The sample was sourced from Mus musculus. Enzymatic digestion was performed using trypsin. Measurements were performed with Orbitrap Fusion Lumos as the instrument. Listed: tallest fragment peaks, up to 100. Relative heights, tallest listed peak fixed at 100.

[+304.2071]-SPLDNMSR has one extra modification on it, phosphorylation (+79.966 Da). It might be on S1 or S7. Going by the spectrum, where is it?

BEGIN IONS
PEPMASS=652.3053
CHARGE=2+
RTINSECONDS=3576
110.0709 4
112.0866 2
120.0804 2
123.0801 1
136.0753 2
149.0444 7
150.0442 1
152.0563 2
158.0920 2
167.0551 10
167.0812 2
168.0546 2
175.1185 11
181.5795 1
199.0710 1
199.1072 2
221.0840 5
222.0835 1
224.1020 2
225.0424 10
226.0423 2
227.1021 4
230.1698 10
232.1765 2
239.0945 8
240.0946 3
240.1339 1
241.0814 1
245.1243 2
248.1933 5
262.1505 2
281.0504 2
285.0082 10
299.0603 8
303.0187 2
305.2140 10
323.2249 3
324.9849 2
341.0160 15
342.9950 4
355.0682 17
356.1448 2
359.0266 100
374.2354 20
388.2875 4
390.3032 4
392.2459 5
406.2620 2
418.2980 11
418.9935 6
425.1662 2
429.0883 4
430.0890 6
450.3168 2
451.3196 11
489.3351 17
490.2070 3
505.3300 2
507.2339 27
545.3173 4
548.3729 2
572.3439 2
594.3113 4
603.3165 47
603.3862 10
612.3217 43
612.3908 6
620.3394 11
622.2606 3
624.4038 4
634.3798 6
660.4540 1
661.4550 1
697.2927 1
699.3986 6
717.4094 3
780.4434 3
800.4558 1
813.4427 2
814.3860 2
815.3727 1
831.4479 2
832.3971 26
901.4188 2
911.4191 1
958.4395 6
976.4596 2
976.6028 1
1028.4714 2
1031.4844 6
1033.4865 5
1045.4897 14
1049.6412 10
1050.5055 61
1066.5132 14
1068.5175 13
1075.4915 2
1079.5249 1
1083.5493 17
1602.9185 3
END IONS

The modification sits at S1, so the peptide is [+304.2071]-S[+79.9663]PLDNMSR. Ion evidence (y4 at 507.2339, y5 at 622.2606 and y7 at 832.3971) fits S1, not S7.

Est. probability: 99%
Peak annotations: 112.0866 -> R-NH3 immonium | 158.0920 -> y1-NH3 | 175.1185 -> y1 | 245.1243 -> y2-NH3 | 262.1505 -> y2 | 305.2140 -> whole tag | 490.2070 -> y4-NH3 | 507.2339 -> y4 | 603.3165 -> parent-H3PO4²⁺ | 622.2606 -> y5 | 699.3986 -> b4-H3PO4 | 813.4427 -> b5-H3PO4 | 814.3860 -> y7-H2O | 815.3727 -> y7-NH3 | 832.3971 -> y7 | 911.4191 -> b5